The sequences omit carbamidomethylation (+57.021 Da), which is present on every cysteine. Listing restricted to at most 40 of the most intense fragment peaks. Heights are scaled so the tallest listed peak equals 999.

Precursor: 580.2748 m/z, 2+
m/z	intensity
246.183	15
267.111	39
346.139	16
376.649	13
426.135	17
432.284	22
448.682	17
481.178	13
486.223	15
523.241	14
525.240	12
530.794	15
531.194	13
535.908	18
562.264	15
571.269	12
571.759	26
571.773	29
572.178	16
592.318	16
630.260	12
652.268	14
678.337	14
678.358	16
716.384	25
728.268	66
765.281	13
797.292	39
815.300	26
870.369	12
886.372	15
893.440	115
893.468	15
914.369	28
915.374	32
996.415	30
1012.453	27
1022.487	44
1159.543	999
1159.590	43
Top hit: HESQMDSVVK
Certainty: near certain, 99%
PTMs: none; Calculated monoisotopic mass: 1158.5339 Da; Mass error: +1.0 ppm; Protein: Receptor expression-enhancing protein 5 (REEP5, Q00765); Measured neutral mass: 1158.535 Da
Fragment matches:
- 246.183: y2
- 432.284: y4
- 678.358: y6
- 893.440: y8
- 1022.487: y9
- 267.111: b2
- 728.268: b6
- 815.300: b7
- 914.369: b8
- 797.292: b7-H2O
- 448.682: b8-H2O^2
- 996.415: b9-NH3
- 886.372: a8
- 571.269: p-H2O^2
- 571.759: p-NH3^2
- 1159.543: p
- 915.374: b8 iso1

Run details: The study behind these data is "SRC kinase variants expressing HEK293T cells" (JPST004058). The sample analysed here came from Homo sapiens. Enzyme used for proteolysis: trypsin.